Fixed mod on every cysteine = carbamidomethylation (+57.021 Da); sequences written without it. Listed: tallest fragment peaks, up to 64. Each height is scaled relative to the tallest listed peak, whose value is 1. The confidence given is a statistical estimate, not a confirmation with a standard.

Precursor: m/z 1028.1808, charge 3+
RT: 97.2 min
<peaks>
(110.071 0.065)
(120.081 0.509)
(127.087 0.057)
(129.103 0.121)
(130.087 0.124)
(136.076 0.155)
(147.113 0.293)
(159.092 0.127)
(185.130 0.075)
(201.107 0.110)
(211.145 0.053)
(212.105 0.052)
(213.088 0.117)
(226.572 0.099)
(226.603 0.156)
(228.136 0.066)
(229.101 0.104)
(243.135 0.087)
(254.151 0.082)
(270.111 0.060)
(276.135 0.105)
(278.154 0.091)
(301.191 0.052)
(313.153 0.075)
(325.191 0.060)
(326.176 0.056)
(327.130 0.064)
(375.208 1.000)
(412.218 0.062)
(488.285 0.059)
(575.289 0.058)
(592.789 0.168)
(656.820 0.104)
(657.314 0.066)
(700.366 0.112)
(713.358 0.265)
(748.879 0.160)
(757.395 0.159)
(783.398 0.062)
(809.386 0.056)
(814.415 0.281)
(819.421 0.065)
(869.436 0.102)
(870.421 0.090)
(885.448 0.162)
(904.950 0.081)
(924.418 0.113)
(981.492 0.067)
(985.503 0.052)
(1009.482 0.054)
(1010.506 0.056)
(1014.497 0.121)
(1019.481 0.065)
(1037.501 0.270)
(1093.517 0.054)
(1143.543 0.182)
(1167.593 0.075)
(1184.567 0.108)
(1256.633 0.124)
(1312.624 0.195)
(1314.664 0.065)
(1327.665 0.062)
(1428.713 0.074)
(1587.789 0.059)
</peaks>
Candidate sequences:
1. YPNISYADLFQLASATAIEEAGGPDIPMK | 99%
Modified residues: none
Mass error: +6.5 ppm
Matched intensity: 70%
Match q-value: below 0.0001
Residues the ladder does not order: Y1-S5, Y6-A7, L12-A15, P24-D25
What each peak is: 120.081 is imm(F), 129.103 is y_1-H2O, 130.087 is y_1-NH3, 136.076 is imm(Y), 147.113 is y_1, 185.130 is internal-LA, 201.107 is internal-PM-CO, 211.145 is internal-IP, 212.105 is internal-PN, 213.088 is internal-PD, 228.136 is internal-NI, 229.101 is internal-PM, 243.135 is internal-IE, 270.111 is internal-GPD, 276.135 is internal-FQ, 278.154 is y_2, 325.191 is internal-PNI, 327.130 is internal-GGPD, 375.208 is y_3, 412.218 is internal-PNIS, 488.285 is y_4, 575.289 is b_5, 700.366 is y_6, 757.395 is y_7, 809.386 is b_7, 814.415 is y_8, 885.448 is y_9, 924.418 is b_8, 1014.497 is y_10, 1019.481 is b_9-H2O, 1037.501 is b_9, 1143.543 is y_11, 1184.567 is b_10, 1256.633 is y_12, 1312.624 is b_11, 1327.665 is y_13, 1428.713 is y_14

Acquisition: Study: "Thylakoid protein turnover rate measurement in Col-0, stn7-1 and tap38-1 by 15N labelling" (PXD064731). The sample originates from Arabidopsis thaliana. Recorded for this sample: strain: Col-0; genotype: wild type; treatment: 15N metabolic labelling. For digestion, trypsin was used. Peptides were fragmented with HCD and the spectra were recorded on Orbitrap Exploris 240.